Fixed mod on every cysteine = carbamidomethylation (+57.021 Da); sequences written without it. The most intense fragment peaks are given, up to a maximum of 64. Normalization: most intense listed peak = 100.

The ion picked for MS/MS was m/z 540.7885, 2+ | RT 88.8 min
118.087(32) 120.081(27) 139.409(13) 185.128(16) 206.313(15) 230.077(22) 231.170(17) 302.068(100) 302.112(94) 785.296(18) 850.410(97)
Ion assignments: 850.410: b7, 118.087: y1, 230.077: b2, 231.170: y2
Sequence: DNQLHLEIV, probability 90%
Modified residues: none | Error: +1.2 ppm | Intensity explained: 37% | Bonds covered: 3 of 8 | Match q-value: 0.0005 | Precursor neutral mass: 1079.562 Da

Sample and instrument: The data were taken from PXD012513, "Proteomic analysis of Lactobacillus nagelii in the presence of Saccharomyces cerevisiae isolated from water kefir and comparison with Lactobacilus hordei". Experimental condition: organism: Liquorilactobacillus hordei; strain: TMW 1.1822; material: whole culture cells; treatment: none (single culture); time: 10 hour; medium: water kefir medium. Proteolysis was carried out with trypsin. Data were collected with HCD fragmentation on Q Exactive HF.